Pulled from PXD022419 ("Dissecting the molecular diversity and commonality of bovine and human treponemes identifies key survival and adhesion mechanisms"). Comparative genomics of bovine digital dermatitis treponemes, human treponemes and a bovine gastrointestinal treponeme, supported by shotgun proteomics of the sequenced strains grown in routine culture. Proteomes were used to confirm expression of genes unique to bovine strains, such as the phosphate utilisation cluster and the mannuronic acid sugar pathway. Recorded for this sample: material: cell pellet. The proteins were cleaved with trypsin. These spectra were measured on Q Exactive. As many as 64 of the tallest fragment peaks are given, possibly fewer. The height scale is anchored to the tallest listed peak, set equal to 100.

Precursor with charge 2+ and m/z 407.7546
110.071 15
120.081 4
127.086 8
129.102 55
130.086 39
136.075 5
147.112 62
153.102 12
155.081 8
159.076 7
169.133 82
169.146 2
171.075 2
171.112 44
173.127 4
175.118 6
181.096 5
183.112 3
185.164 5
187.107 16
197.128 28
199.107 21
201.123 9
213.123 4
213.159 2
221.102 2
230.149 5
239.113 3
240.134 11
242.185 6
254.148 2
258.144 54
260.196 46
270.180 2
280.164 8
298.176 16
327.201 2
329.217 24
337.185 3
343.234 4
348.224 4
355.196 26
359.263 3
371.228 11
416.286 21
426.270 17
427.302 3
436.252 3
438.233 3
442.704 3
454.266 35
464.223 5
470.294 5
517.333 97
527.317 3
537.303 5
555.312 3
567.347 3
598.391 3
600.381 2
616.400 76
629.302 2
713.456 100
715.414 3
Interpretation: TPVTGVIK
Match confidence: 99%
Chemical formula: C37H67N9O11 | Cleavages seen: 7 of 7 | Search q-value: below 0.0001 | Source protein: Cytidylate kinase (cmk, A0AA87NSD3) | Protein positions: 340-347 | Order not fixed by the main ion series: none
Peak labels: {"y1 +K": 147.112, "y2 +I": 260.196, "y3 +V": 359.263, "y4 +G": 416.286, "y5 +T": 517.333, "y6 +V": 616.400, "y7 +P": 713.456, "b2 +TP": 199.107, "b3 +V": 298.176, "b6 +TGV": 555.312, "y1-18": 129.102, "y1-17": 130.086, "y2-18": 242.185, "y6-18": 598.391, "y7-18^2+": 348.224, "b2-18": 181.096, "b3-18": 280.164, "b5-18": 438.233, "b6-18": 537.303, "a2": 171.112, "a3": 270.180, "a6": 527.317, "internal-TG": 159.076, "internal-PV-28": 169.133, "internal-VT-28": 173.127, "internal-VT-18": 183.112, "internal-VI-28": 185.164, "internal-PV": 197.128, "internal-VT": 201.123, "internal-VI": 213.159, "internal-VTG-18": 240.134, "internal-VTG": 258.144, "internal-PVTG": 355.196, "internal-TGVI": 371.228, "internal-PVTGV": 454.266, "internal-PVTGVI": 567.347}